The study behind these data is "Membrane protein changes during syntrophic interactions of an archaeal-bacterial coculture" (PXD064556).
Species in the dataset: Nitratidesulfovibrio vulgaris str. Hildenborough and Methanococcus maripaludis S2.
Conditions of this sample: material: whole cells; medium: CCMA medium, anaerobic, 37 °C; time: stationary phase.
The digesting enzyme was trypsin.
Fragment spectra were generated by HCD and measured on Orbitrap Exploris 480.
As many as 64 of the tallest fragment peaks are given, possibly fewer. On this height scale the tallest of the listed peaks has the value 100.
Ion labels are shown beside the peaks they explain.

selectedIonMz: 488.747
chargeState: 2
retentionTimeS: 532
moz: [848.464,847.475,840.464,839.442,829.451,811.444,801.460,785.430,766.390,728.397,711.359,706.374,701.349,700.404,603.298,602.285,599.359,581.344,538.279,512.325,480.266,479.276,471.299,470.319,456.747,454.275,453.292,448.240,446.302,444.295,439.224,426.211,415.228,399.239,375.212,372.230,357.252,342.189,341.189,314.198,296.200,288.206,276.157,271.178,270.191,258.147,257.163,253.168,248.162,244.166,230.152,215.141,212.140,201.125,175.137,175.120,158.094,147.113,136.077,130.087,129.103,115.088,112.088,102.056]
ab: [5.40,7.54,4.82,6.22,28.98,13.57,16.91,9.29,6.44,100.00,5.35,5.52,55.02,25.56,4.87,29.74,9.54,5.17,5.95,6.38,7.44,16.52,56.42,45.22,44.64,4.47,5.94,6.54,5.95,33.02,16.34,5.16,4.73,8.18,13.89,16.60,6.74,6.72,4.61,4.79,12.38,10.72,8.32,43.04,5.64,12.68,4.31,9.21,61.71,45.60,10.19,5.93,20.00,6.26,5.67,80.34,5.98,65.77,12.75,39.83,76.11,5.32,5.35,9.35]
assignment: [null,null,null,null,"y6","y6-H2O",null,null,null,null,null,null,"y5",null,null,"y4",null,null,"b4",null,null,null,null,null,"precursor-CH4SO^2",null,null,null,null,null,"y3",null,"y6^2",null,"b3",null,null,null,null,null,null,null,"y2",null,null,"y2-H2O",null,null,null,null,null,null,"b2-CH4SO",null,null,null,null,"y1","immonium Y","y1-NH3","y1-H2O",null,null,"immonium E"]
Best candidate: M[+15.9949]KVYYEK (high, 99%)
PTMs: oxidation on M1
Elemental formula: C45H69N9O13S
Matched intensity: 37%
Backbone bonds with an ion: 6 of 6
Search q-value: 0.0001
Source protein: Ketol-acid reductoisomerase (NADP(+)) (ilvC, Q72CA6)
Position in protein: 1-7
Protein's organism: Nitratidesulfovibrio vulgaris